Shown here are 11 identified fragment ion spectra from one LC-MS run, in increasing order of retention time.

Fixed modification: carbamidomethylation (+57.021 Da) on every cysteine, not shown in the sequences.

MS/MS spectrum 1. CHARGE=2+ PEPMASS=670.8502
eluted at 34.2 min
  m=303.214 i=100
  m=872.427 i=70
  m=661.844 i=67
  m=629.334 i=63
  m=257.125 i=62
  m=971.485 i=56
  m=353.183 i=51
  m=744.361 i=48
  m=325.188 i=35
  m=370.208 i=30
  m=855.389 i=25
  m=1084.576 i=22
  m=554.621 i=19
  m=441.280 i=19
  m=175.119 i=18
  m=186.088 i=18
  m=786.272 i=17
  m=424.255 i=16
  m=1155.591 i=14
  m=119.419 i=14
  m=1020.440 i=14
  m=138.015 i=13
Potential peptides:
#1 QGALVQDGGPDKR | very strong, 99%
Ion assignments: 175.119 y1 | 303.214 y2 | 629.334 y6 | 744.361 y7 | 872.427 y8 | 971.485 y9 | 1084.576 y10 | 186.088 b2 | 257.125 b3 | 370.208 b4 | 855.389 y8-17 | 353.183 b4-17 | 661.844 p-18^2+

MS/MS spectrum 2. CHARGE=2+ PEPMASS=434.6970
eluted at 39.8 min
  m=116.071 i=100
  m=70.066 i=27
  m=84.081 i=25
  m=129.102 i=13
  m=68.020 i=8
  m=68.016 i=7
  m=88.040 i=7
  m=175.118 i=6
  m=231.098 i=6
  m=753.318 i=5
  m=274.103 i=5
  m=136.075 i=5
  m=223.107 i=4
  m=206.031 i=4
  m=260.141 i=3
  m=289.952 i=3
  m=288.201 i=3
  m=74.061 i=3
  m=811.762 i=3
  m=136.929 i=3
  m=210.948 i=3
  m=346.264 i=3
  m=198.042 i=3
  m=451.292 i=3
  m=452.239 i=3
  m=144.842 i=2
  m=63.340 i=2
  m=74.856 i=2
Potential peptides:
#1 KMGYTGDP | strong, 90%
Ion assignments: 116.071 y1 | 231.098 y2 | 260.141 b2 | 753.318 b7 | 274.103 TGD internal | 70.066 imm P | 74.061 imm T | 84.081 imm K-17 | 88.040 imm D | 136.075 imm Y

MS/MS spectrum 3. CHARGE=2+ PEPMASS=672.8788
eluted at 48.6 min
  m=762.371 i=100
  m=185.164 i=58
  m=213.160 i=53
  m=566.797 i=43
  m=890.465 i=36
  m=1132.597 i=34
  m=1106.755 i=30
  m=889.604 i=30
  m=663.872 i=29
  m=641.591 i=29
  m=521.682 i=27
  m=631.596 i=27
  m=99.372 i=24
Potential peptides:
#1 VIIEKGSSNLER | strong, 90%
Ion assignments: 762.371 y7 | 890.465 y8 | 1132.597 y10 | 566.797 y10^2+ | 213.160 b2 | 185.164 a2 | 663.872 p-18^2+

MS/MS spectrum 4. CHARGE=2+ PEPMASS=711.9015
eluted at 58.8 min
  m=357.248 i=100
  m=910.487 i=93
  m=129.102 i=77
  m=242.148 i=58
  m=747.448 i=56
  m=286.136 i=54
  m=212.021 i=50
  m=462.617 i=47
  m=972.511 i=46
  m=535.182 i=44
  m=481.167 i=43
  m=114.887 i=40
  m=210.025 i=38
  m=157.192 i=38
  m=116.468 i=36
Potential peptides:
#1 IGDVKYHLGHRK | strong, 90%
Ion assignments: 747.448 y6 | 910.487 y7 | 286.136 b3 | 129.102 y1-18

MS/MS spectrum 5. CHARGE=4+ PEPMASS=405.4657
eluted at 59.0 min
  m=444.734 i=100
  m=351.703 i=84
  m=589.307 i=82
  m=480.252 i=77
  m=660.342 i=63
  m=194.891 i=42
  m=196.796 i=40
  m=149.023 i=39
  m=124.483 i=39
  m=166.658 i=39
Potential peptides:
#1 LRFDGAAGEAGRGSVR | strong, 90%
Ion assignments: 351.703 y7^2+ | 444.734 y9^2+ | 480.252 y10^2+ | 589.307 b5 | 660.342 b6

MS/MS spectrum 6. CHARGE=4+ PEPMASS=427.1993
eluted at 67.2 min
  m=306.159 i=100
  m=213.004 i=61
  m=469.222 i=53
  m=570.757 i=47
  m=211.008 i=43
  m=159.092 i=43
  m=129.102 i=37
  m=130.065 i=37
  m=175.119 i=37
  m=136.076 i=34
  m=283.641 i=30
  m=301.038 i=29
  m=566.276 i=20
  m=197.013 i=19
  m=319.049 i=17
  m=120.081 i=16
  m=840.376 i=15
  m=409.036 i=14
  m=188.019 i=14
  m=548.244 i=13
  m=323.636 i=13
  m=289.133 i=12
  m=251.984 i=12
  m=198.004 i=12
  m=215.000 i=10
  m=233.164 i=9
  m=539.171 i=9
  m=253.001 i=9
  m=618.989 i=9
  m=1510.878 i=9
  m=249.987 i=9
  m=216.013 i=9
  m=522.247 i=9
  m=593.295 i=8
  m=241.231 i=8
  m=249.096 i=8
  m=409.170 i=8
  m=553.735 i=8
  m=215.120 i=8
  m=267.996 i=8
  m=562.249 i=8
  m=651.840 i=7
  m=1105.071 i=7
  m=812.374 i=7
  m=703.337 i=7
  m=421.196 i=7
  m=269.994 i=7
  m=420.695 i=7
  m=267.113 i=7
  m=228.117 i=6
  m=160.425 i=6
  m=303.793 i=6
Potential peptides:
#1 KTQTDEHWNPYMR | very strong, 99%
Ion assignments: 175.119 y1 | 306.159 y2 | 469.222 y3 | 566.276 y4 | 283.641 y4^2+ | 840.376 b7 | 420.695 b7^2+ | 570.757 b9^2+ | 289.133 y2-17 | 562.249 b9-17^2+ | 136.076 imm Y | 159.092 imm W | 421.196 b7^2+ isotope

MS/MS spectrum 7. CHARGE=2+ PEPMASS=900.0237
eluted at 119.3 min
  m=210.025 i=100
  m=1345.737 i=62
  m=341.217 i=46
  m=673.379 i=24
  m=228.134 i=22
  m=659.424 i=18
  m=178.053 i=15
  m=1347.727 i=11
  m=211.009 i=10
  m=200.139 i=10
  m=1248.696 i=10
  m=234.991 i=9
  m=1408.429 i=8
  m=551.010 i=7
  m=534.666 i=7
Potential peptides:
#1 NLLLPPTYLDKGSIVR | strong, 90%
Ion assignments: 659.424 y6 | 1248.696 y11 | 1345.737 y12 | 673.379 y12^2+ | 228.134 b2 | 341.217 b3 | 200.139 a2

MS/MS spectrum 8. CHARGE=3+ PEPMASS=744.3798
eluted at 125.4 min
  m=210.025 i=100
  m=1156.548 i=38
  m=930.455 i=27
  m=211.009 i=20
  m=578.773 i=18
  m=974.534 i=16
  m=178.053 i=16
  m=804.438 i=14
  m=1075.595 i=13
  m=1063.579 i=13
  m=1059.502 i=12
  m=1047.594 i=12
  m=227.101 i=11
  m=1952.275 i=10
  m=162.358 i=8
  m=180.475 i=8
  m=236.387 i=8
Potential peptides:
#1 RIAFQTSLGTPEFFDMSKR | strong, 90%
Ion assignments: 930.455 y7 | 1059.502 y8 | 1156.548 y9 | 578.773 y9^2+ | 804.438 b7 | 974.534 b9 | 1075.595 b10 | 1047.594 a10 | 227.101 PE internal

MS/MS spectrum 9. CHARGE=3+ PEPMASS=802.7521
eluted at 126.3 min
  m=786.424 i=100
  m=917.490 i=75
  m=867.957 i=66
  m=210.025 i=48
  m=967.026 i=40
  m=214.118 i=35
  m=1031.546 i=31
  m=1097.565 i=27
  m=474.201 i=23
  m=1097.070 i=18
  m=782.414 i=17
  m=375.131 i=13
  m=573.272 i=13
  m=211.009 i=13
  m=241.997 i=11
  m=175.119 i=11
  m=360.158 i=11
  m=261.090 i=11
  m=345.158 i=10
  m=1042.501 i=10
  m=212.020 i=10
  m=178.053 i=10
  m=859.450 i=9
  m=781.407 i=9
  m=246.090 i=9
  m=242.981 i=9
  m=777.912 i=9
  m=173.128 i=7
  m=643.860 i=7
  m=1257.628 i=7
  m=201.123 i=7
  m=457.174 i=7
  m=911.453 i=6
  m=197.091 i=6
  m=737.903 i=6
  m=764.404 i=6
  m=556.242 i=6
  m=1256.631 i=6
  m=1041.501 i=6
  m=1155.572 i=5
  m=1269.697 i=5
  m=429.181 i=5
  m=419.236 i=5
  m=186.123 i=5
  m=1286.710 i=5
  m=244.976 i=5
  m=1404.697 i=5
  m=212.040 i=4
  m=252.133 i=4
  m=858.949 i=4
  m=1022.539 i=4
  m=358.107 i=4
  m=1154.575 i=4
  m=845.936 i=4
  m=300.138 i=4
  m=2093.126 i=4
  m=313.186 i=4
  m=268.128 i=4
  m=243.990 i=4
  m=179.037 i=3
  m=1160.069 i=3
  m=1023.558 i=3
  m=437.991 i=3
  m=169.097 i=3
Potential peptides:
#1 VNMEVVYPSTPAQYFHVLRR | strong, 90%
Ion assignments: 175.119 y1 | 1286.710 y10 | 643.860 y10^2+ | 737.903 y12^2+ | 786.424 y13^2+ | 867.957 y14^2+ | 917.490 y15^2+ | 967.026 y16^2+ | 1031.546 y17^2+ | 1097.070 y18^2+ | 214.118 b2 | 345.158 b3 | 474.201 b4 | 573.272 b5 | 777.912 y13-17^2+ | 858.949 y14-18^2+ | 859.450 y14-17^2+ | 1022.539 y17-18^2+ | 197.091 b2-17 | 457.174 b4-17 | 556.242 b5-17 | 186.123 a2 | 169.097 PA internal | 246.090 NM internal | 261.090 ME internal | 360.158 MEV internal | 375.131 NME internal | 1097.565 y18^2+ isotope

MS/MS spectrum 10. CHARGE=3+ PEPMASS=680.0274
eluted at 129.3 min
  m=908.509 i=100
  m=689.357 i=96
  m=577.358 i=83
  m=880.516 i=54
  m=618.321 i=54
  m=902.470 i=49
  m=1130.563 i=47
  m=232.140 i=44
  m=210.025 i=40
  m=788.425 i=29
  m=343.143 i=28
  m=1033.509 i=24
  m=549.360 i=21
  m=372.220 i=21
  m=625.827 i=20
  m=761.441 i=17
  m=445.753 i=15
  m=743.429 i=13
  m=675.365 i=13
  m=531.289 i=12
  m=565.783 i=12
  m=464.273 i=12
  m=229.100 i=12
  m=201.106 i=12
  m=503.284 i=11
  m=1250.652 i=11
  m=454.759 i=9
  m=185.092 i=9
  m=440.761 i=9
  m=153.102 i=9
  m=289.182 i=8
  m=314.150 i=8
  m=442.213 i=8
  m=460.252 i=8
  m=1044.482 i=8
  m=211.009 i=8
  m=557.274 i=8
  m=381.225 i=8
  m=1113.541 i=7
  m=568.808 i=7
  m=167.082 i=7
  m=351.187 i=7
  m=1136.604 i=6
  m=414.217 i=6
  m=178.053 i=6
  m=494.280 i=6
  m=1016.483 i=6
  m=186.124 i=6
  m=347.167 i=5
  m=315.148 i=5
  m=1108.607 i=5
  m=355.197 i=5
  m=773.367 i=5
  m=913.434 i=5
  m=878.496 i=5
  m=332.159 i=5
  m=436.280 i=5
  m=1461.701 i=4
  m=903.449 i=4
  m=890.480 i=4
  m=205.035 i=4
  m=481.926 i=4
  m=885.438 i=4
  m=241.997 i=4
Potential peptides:
#1 RGHLLPSFPMNVASAIDGR | very strong, 99%
Ion assignments: 232.140 y2 | 347.167 y3 | 460.252 y4 | 531.289 y5 | 618.321 y6 | 689.357 y7 | 788.425 y8 | 902.470 y9 | 1033.509 y10 | 1130.563 y11 | 565.783 y11^2+ | 351.187 b3 | 464.273 b4 | 577.358 b5 | 289.182 b5^2+ | 761.441 b7 | 381.225 b7^2+ | 908.509 b8 | 454.759 b8^2+ | 503.284 b9^2+ | 1136.604 b10 | 568.808 b10^2+ | 1250.652 b11 | 625.827 b11^2+ | 675.365 b12^2+ | 885.438 y9-17 | 1016.483 y10-17 | 1113.541 y11-17 | 557.274 y11-17^2+ | 743.429 b7-18 | 372.220 b7-18^2+ | 445.753 b8-18^2+ | 494.280 b9-18^2+ | 436.280 a4 | 549.360 a5 | 880.516 a8 | 1108.607 a10 | 167.082 PS-18 internal | 185.092 PS internal | 201.106 PM-28 internal | 229.100 PM internal | 314.150 PSF-18 internal | 332.159 PSF internal | 343.143 PMN internal | 442.213 PMNV internal

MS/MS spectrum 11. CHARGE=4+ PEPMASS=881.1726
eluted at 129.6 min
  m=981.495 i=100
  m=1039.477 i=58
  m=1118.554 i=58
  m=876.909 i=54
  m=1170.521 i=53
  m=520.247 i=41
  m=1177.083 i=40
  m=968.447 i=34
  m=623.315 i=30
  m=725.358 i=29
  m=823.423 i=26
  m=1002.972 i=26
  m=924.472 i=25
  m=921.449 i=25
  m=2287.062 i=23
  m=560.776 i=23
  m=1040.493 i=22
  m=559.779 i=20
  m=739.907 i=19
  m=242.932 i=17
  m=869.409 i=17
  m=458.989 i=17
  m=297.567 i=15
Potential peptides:
#1 RDIPNEENAMYGKYLYDMTVHGTSLPSTYR | strong, 90%
Ion assignments: 623.315 y5 | 823.423 y7 | 924.472 y8 | 981.495 y9 | 1118.554 y10 | 559.779 y10^2+ | 725.358 b6 | 968.447 b8 | 1039.477 b9 | 520.247 b9^2+ | 1170.521 b10 | 876.909 p-17^4+

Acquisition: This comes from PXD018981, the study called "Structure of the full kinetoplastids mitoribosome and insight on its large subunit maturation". Species listed for the study: Leishmania tarentolae and Trypanosoma cruzi cruzi. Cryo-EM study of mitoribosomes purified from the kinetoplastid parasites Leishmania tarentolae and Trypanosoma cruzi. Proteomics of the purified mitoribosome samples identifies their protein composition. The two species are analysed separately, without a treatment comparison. Proteins precipitated in cold ammonium acetate/methanol, digested with trypsin, analysed by nanoLC-MS/MS on a Q Exactive Plus with EASY-nanoLC 1000, label-free. The protein sample was treated with trypsin for digestion.